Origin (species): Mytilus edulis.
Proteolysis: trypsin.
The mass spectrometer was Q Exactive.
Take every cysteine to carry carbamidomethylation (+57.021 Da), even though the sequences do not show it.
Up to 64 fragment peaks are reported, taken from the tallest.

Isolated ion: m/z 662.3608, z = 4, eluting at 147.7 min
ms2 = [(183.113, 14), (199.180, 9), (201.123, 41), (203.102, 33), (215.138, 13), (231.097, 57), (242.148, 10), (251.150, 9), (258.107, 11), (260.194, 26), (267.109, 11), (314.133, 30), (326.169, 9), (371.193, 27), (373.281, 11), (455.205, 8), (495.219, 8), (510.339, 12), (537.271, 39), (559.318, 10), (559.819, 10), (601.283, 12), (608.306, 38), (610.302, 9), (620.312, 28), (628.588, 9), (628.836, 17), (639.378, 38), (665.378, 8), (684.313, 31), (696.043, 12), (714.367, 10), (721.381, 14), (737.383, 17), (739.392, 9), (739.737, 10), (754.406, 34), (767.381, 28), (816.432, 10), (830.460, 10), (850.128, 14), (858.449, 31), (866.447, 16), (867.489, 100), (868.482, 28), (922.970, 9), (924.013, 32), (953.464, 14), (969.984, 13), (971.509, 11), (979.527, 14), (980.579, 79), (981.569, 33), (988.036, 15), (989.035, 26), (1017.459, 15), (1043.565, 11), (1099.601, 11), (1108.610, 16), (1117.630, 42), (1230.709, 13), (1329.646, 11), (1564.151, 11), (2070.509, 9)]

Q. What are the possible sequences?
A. VTTELQEICKDVLHLLDEHLLK (99%)

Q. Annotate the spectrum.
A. y7 (867.489) | y8 (980.579) | int(TE) (231.097) | y9 (1117.630) | b2 (201.123) | y5 (639.378) | y6 (754.406) | int(TT) (203.102) | y14-NH3 2+ (858.449) | int(ELQ) (371.193) | y2 (260.194) | y6-NH3 (737.383) | y18 2+ (1108.610) | y16 2+ (988.036) | b2-H2O (183.113) | y16-NH3 2+ (979.527) | y10 (1230.709) | y4 (510.339) | int(EH) (267.109) | y18-H2O 2+ (1099.601) | int(QE) (258.107) | y17-NH3 2+ (1043.565) | y3 (373.281) | int(LQ) (242.148) | y9 2+ 13C (559.819) | y9 2+ (559.318) | int(LH) (251.150) | int(LDEH) (495.219)

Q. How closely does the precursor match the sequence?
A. Expected m/z 662.3597; deviation +1.6 ppm.

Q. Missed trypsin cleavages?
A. 1, C-terminal to K10.

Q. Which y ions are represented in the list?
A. y2, y3, y4, y5, y6, y7, y8, y9, y10, y16 and y18.